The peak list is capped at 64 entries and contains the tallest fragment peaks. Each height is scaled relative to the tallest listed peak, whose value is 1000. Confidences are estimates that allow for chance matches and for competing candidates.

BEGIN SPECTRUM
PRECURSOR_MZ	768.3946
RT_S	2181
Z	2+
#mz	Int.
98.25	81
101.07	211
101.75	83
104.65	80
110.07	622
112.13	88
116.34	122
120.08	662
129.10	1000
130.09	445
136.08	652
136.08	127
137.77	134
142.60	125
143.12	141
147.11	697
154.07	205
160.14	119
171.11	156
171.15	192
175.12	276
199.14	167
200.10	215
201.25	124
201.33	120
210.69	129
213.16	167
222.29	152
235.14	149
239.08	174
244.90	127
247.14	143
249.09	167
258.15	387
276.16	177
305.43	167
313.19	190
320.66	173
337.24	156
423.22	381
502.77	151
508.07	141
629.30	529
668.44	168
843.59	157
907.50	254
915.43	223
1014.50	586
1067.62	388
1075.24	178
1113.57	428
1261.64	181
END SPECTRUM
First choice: AAGLYH(ox)NTAVVFEK - moderate
Observed mass: 1534.775 Da
Fragment assignments:
imm(H): 110.07
imm(F): 120.08
y1-H2O: 129.10
y1-NH3: 130.09
imm(Y): 136.08
int. GL-CO: 143.12
y1: 147.11
int. GL: 171.11
int. VV-CO: 171.15
int. VV: 199.14
b3: 200.10
int. VF: 247.14
y2-H2O: 258.15
y2: 276.16
b4: 313.19
y3: 423.22
b6: 629.30
y8: 907.50
b9: 915.43
b10: 1014.50
b11: 1113.57

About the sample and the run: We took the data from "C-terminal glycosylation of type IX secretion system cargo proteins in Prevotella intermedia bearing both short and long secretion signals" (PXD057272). The sample originates from Prevotella intermedia ATCC 25611 = DSM 20706. Conditions of this sample: strain: ATCC 25611; medium: brain-heart infusion and tryptic soy broth with hemin, vitamin K and cysteine; time: 24 h growth. The protein sample was treated with trypsin for digestion. Spectra from Orbitrap Fusion Lumos.